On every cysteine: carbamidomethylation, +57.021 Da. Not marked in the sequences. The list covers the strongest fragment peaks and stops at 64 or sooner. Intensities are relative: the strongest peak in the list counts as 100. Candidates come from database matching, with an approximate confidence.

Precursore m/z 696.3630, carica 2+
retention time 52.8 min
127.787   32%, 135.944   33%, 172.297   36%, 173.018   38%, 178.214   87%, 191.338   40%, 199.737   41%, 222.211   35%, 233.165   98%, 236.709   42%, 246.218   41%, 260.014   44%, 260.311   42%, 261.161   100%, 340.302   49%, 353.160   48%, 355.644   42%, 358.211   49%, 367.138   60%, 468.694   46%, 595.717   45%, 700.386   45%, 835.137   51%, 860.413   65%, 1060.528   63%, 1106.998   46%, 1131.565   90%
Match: LFASLSDVNSPNK (fairly high)
PTMs: none
Theoretical neutral mass: 1390.7092 Da
Error: +1.6 ppm
Intensity explained: 33%
Residues whose order the peaks leave open: L1-F2, S4-L5, S6-S10, N12-K13
Explained peaks: 233.17 a2, 261.16 b2, 358.21 y3, 860.41 y8, 1060.53 y10, 1131.57 b11

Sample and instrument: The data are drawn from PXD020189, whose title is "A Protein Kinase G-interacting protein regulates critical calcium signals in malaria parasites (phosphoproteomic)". The sample material stems from Plasmodium berghei ANKA. The study examines how the cGMP-dependent protein kinase PKG controls calcium signals in malaria parasites through its partner protein ICM1. Phosphoproteomic analysis in Plasmodium berghei gametocytes maps a densely phosphorylated ICM1 region whose phosphorylation depends on PKG activity. Sample conditions: strain: ANKA. The proteins underwent trypsin digestion. The mass spectrometer was Orbitrap Fusion Lumos.